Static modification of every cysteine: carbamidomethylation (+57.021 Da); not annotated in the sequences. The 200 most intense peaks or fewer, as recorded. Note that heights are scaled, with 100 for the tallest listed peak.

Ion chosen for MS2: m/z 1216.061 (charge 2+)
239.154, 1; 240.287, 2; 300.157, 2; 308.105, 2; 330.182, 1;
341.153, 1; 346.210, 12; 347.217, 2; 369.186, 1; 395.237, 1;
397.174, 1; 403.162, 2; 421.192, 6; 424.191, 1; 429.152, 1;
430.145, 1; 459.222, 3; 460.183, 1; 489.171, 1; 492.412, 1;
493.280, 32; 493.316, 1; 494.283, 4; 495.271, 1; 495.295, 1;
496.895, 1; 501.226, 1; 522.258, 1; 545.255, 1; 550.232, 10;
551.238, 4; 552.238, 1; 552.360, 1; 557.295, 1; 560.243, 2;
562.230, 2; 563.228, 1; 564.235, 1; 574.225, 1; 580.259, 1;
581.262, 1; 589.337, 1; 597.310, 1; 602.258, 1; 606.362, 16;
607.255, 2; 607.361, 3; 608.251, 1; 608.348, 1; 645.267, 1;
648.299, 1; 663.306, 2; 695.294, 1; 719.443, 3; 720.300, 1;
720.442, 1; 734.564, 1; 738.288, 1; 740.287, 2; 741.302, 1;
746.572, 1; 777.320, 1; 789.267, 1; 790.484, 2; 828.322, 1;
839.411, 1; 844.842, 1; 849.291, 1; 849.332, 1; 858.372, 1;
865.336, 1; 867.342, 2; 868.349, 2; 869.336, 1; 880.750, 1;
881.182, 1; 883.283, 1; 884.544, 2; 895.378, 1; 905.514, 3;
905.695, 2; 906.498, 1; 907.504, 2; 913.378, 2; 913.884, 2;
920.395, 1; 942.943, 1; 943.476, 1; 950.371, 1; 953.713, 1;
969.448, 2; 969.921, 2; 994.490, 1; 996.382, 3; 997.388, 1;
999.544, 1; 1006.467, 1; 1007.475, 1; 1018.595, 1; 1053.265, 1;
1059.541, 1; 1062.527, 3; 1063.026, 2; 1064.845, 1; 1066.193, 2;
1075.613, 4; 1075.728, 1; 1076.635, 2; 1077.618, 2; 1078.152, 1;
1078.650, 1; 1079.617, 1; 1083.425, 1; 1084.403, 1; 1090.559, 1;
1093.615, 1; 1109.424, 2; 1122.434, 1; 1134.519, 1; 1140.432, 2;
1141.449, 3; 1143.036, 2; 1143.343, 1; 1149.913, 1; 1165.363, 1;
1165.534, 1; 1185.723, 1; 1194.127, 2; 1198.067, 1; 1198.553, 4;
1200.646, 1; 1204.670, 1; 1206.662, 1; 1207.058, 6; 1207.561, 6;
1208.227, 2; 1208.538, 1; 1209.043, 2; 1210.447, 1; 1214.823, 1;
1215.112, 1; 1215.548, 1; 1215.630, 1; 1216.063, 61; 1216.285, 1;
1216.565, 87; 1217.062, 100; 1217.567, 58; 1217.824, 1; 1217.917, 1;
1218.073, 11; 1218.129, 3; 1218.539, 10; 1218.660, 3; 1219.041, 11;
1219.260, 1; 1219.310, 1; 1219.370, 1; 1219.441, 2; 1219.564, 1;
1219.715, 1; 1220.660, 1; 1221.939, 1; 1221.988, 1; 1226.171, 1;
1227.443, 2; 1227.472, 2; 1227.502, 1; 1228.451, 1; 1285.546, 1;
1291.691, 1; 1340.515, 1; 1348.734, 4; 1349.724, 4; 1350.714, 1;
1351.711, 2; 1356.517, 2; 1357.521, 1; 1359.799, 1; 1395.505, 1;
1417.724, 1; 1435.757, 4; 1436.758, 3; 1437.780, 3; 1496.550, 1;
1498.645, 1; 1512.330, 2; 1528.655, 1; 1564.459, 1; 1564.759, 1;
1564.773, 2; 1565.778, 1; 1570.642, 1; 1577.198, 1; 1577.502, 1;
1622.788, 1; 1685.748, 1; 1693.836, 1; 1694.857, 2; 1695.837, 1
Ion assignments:
- 346.21: y_3
- 493.28: y_4
- 606.36: y_5
- 719.44: y_6
- 790.48: y_7
- 905.51: y_8
- 1018.60: y_9
- 1075.61: y_10
- 1204.67: y_11
- 1291.69: y_12
- 1348.73: y_13
- 1435.76: y_14
- 1564.77: y_15
- 1693.84: y_16
- 1062.53: y_20++
- 308.11: b_2
- 421.19: b_3
- 550.23: b_4
- 607.26: b_5
- 738.29: b_6
- 867.34: b_7
- 996.38: b_8
- 1083.43: b_9
- 1140.43: b_10
- 1227.47: b_11
- 1356.52: b_12
- 589.34: y_5-NH3
- 1417.72: y_14-H2O
- 720.30: b_6-H2O
- 849.33: b_7-H2O
- 1122.43: b_10-H2O
- 1395.51: b_13-H2O
- 1207.06: parent-H2O++
- 1216.06: parent++
- 300.16: LEG internal
- 347.22: y_3 isotope
- 494.28: y_4 isotope
- 551.24: b_4 isotope
- 552.24: b_4 2nd isotope
- 607.36: y_5 isotope
- 720.44: y_6 isotope
- 997.39: b_8 isotope
- 1063.03: y_20++ isotope
- 1207.56: parent-H2O++ isotope
- 1216.57: parent++ isotope
- 1217.06: parent++ 2nd isotope
- 1217.57: parent++ 3rd isotope
- 1357.52: b_12 isotope
- 1436.76: y_14 isotope
- 1565.78: y_15 isotope
Top hit: FCLEGMEESGSEGLDALIFAQK (99%)
Modifications: only the fixed ones
Calculated monoisotopic mass: 2430.1083 Da
Matched intensity: 71%
Bond coverage: 18 of 21
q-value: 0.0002
Observed mass: 2430.107 Da
Stretches of unproven order: F1-C2, A20-K22

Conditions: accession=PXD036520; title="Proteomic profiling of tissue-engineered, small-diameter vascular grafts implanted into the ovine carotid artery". Material from Ovis aries was analysed. Enzyme: trypsin. The peptides were measured on timsTOF Pro.